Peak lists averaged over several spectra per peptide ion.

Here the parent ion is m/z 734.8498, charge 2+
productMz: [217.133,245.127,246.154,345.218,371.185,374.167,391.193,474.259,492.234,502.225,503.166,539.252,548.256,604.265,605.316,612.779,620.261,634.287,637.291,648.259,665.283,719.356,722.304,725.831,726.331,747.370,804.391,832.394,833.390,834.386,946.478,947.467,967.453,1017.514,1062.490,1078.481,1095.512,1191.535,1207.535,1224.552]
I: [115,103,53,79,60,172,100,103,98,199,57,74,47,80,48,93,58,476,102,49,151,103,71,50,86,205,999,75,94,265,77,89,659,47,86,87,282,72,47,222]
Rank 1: MLEQYGIC[+57.0215]EVAR, 0.99
Mods: carbamidomethylation on C8
Formula: C62H101N17O20S2
Intensity explained: 79%
Backbone bonds with an ion: 9 of 11
Peak identities:
ion	m/z
a2+	217.13
b2+	245.13
y2+	246.15
y3+	345.22
int LEQ	371.19
b3+	374.17
y4+	474.26
b4+	502.23
y9-H2O++	539.25
y9++	548.26
y10-NH3++	604.27
y10++	612.78
y5+	634.29
a5+	637.29
b5-NH3+	648.26
b5+	665.28
b6+	722.30
precursor-H2O++	725.83
precursor-NH3++	726.33
y6+	747.37
y7+	804.39
y8+	967.45
y9-NH3+	1078.48
y9+	1095.51
y10-NH3+	1207.54
y10+	1224.55

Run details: organism=Zea mays. Fragmentation = CID.